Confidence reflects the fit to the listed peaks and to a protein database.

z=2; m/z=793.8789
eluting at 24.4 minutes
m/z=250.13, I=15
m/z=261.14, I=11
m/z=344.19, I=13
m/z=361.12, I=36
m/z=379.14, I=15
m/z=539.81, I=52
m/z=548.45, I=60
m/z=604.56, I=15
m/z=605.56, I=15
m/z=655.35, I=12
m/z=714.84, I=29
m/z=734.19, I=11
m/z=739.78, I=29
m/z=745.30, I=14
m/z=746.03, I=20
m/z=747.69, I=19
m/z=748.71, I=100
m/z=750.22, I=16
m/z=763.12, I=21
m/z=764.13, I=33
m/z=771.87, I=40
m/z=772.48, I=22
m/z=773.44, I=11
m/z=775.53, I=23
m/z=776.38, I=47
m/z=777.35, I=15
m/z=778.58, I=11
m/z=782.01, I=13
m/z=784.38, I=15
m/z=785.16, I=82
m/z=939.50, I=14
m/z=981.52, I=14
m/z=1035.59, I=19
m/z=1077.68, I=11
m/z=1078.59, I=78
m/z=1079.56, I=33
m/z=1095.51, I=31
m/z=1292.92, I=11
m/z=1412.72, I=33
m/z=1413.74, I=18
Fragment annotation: y3+ 361.12, y6+ 764.13, y9+ 1095.51, y9++ 548.45, y11++ 655.35, b3+ 379.14, b12+ 1412.72, y3-NH3+ 344.19, y8-NH3+ 981.52, a2+ 250.13, y5+ or y10++ 604.56, precursor-H2O++ 785.16, b12+ M+1 1413.74
Rank 1: [Carbamidomethyl]-GYTLPPHC[Carbamidomethyl]SRGER
Confidence: fair, 70%
Next best: none close
Measured neutral mass: 1585.743 Da

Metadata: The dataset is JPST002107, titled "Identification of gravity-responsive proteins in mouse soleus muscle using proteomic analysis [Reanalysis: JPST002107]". The sample comes from Mus musculus. Soleus muscle proteins, apparently split into soluble and insoluble fractions, tryptic digestion, LC-MS/MS data-dependent acquisition on LTQ Orbitrap Elite; Mascot search against UniProt, 1% FDR; label-free quantification in Progenesis. Digested with trypsin. Data were collected with CID fragmentation on LTQ Orbitrap Elite. Fragments were measured at unit resolution, so match them within 0.5 m/z.